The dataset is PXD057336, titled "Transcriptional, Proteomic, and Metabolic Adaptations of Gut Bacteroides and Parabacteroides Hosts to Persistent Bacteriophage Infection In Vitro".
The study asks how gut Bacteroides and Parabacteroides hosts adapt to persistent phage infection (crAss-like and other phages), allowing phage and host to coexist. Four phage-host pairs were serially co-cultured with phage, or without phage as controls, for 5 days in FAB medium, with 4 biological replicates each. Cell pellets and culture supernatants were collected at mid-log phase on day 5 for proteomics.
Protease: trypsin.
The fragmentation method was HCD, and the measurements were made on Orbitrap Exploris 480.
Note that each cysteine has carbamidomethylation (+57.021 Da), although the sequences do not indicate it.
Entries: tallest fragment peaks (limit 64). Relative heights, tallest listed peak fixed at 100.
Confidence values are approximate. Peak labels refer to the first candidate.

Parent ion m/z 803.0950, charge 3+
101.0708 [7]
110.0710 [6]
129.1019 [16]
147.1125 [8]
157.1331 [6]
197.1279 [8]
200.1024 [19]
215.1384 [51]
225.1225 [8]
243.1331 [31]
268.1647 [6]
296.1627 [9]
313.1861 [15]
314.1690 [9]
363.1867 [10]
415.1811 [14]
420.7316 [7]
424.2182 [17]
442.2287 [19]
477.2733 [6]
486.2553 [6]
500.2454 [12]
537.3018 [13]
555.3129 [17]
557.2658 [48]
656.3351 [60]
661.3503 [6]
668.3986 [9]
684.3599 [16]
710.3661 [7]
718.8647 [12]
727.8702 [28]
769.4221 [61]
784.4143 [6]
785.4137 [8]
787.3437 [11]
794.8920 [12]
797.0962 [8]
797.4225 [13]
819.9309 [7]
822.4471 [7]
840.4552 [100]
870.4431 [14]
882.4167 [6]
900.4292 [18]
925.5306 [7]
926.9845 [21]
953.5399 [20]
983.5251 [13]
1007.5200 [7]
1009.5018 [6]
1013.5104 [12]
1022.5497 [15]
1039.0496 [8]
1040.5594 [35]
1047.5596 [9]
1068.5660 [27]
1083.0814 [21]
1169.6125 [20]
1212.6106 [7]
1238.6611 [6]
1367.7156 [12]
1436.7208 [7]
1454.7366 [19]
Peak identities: {"y8": 840.4552, "y7": 769.4221, "y6": 656.3351, "a2": 215.1384, "y5": 557.2658, "b9": 1040.5594, "b2": 243.1331, "b13(2+)": 727.8702, "y10": 1068.5660, "y17(2+)": 926.9845, "y20(2+)": 1083.0814, "y9": 953.5399, "y11": 1169.6125, "b4": 442.2287, "internal-AQ": 200.1024, "b13": 1454.7366, "b5": 555.3129, "b4-H2O": 424.2182, "y13(2+)": 684.3599, "y1-H2O": 129.1019, "b9-H2O": 1022.5497, "internal-LAQ": 313.1861, "y16(2+)": 870.4431, "internal-DPTT": 415.1811, "b5-H2O": 537.3018, "y18(2+)": 983.5251, "precursor-NH3(3+)": 797.4225, "b13-H2O(2+)": 718.8647, "y13": 1367.7156, "y4": 500.2454, "y3": 363.1867, "b3": 314.1690, "y19(2+)": 1047.5596, "b3-H2O": 296.1627, "b6": 668.3986, "y1": 147.1125, "b2-H2O": 225.1225, "y19-NH3(2+)": 1039.0496, "precursor-H2O(3+)": 797.0962, "y8-H2O": 822.4471, "y8(2+)": 420.7316, "b15(2+)": 819.9309, "b13-H2O": 1436.7208, "b8": 925.5306, "imm Q": 101.0708, "b12-H2O(2+)": 661.3503, "b11": 1238.6611, "imm H": 110.0710, "y9(2+)": 477.2733, "internal-LKED": 486.2553, "b14(2+)": 784.4143}
Candidates:
1. ELAQILKEDPTTDIAIVGHTDK | 99%
Mods: none
Matched intensity: 89%
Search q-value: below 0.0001
Observed mass: 2406.263 Da
Order not shown by the fragments: E1-L2, K7-E8, P10-T11, T20-D21